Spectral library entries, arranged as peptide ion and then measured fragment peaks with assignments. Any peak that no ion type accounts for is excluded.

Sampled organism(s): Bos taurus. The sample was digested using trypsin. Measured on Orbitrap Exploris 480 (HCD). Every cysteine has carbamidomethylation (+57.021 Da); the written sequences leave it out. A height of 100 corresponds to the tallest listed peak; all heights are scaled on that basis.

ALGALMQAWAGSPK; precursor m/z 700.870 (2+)
242.150 | 100 b3
157.133 | 76 a2
975.471 | 68 y9
147.113 | 58 y1
129.102 | 54 y1-H2O
844.429 | 46 y8
313.187 | 43 b4
185.128 | 42 b2
1216.614 | 39 y12
130.086 | 38 y1-NH3
1088.556 | 37 y10
716.372 | 36 y7
244.166 | 32 y2
645.336 | 30 y6
459.256 | 29 y5
285.192 | 23 a4
388.219 | 17 y4
827.403 | 16 y8-NH3
331.197 | 12 y3
216.097 | 12 int(AGS)
171.113 | 12 int(LG)
185.092 | 10 int(SP)
370.207 | 10 y4-H2O
143.118 | 9 int(LG-CO)
260.107 | 8 int(MQ)
159.091 | 8 Imm-W
402.177 | 8 int(WAGS)
826.424 | 8 y8-H2O
444.228 | 8 int(ALMQ)
331.144 | 7 int(MQA)
Reliability: secure, 99%